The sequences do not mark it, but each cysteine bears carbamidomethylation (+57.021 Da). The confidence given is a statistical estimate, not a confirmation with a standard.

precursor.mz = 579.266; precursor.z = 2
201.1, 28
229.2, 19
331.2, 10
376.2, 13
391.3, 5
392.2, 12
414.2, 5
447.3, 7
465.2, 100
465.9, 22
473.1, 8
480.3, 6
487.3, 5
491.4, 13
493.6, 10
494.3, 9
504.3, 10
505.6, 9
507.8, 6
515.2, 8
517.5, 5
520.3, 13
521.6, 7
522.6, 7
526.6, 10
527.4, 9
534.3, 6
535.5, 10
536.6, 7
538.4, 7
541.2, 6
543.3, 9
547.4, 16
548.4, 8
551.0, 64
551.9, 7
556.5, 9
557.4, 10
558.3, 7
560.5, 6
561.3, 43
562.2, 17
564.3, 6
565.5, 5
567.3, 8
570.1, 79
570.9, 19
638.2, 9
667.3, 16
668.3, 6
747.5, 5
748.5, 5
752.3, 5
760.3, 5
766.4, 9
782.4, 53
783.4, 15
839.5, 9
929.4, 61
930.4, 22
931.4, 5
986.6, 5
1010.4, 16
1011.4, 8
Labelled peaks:
392.2 → y3
520.3 → y4
667.3 → y5
782.4 → y6
929.4 → y7
465.2 → y7²⁺
229.2 → b2
376.2 → b3
491.4 → b4
638.2 → b5
766.4 → b6
1010.4 → b8
473.1 → b4-H2O
201.1 → a2
570.1 → precursor-H2O²⁺
668.3 → y5 13C
783.4 → y6 13C
930.4 → y7 13C
1011.4 → b8 13C
Call: DLFDM[Oxidation]KPFE
Match confidence: 99%
Theoretical neutral mass: 1156.5111 Da
Bond coverage: 6 of 8
Cleavage: one end was not made by the enzyme
Residues the ladder does not order: D1-L2, P7-F8

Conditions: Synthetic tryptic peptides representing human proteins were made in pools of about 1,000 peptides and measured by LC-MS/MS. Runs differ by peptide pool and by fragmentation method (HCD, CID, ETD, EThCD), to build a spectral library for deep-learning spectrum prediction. Sample details: run type: standard; material: synthetic tryptic peptide pool. Fragmentation: CID; instrument: Orbitrap Fusion ETD. Low-resolution MS/MS; allow 0.5 m/z on fragment masses. Source: synthetic peptides.